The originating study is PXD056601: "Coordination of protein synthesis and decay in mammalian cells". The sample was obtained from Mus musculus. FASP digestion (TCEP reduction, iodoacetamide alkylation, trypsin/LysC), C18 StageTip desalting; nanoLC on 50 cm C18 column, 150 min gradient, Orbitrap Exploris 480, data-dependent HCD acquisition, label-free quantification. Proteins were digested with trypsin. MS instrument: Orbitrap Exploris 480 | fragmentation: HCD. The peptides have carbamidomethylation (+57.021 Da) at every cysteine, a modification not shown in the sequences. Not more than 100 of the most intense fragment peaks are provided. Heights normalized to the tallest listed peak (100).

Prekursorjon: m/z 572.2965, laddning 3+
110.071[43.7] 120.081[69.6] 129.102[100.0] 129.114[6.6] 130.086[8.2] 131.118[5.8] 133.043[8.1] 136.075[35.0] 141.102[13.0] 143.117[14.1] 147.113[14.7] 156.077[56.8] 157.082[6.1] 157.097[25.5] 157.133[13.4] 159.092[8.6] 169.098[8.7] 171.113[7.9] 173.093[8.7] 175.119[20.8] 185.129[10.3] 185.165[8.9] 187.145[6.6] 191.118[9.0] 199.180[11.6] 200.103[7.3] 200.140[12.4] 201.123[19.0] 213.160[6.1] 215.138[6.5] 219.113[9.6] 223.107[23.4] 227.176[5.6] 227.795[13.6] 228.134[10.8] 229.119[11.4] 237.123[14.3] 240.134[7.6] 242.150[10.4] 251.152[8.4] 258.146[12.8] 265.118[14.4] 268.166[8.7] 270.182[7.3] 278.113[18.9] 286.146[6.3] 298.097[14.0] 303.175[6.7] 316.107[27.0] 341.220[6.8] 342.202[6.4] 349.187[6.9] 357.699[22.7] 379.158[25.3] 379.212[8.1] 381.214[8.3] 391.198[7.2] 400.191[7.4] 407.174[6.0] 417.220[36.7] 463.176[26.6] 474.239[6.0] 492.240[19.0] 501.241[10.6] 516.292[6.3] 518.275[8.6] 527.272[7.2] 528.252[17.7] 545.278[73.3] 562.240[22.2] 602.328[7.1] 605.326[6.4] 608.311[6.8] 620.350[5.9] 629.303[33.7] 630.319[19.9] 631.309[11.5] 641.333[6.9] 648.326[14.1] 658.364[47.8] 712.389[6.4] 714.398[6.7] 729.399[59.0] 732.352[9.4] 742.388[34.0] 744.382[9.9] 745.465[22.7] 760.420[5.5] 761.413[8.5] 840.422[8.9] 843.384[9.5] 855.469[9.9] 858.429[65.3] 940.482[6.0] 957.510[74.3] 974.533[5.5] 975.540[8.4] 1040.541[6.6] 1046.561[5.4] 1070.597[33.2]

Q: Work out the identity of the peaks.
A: y1 = 156.077 | y2 = 316.107 | y3 = 463.176 | y4 = 562.240 | y6 = 732.352 | b4 = 501.241 | b5 = 629.303 | b6 = 742.388 | b7 = 855.469 | b9 = 1040.541 | y2-H2O = 298.097 | y7-NH3 = 843.384 | a2 = 223.107 | GIV internal = 270.182 | VFC internal = 407.174 | H immonium = 110.071 | F immonium = 120.081 | C(cam) immonium = 133.043 | Y immonium = 136.075 | y1 M+1 = 157.082

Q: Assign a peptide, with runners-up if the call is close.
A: SYLHQILQGIVFCH
Posterior probability: 99%
Could also be: none

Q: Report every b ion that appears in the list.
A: b4, b5, b6, b7 and b9.

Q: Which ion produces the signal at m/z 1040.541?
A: m/z 1040.541 corresponds to b9, i.e. the first 9 residues (SYLHQILQG), charge 1+.

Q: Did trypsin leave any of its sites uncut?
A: None were missed.

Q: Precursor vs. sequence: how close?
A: theoretical_mz=572.2960; error=+0.9 ppm.